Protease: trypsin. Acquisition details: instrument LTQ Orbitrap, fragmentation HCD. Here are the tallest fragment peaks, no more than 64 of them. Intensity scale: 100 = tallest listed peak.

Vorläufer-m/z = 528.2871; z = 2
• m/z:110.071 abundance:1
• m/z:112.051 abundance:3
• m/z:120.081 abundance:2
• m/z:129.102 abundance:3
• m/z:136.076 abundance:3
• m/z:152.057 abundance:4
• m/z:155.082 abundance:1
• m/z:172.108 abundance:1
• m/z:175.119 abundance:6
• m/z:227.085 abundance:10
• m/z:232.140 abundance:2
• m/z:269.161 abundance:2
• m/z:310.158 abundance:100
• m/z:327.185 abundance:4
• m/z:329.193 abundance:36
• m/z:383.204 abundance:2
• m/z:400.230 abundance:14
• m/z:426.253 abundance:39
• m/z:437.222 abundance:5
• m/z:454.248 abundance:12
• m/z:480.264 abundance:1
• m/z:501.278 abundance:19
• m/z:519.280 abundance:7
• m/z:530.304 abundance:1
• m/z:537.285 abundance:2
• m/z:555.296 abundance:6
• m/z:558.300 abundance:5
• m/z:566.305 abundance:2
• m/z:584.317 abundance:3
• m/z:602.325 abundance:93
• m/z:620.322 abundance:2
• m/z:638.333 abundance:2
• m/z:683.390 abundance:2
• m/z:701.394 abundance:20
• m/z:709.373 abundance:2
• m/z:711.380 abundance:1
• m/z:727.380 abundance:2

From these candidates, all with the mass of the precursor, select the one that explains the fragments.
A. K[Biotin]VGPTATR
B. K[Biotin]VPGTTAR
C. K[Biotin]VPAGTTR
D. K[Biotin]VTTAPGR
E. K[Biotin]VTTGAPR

(D)
Ion matches (b and y): 5 for A, 5 for B, 4 for C, 10 for D and 7 for E.

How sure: fairly high, 90%
Fragment ions: y6 602.325, a2 426.253, y3 329.193, y7 701.394, y5 501.278, y4 400.230, b2 454.248, prec-H2O 2+ 519.280, b3 555.296, y1 175.119, b2-NH3 437.222, a1 327.185, y6-H2O 584.317, y2 232.140, b5-H2O 709.373, y4-NH3 383.204, y7-H2O 683.390, b3-H2O 537.285, b5 727.380, b4-H2O 638.333, int(PG) 155.082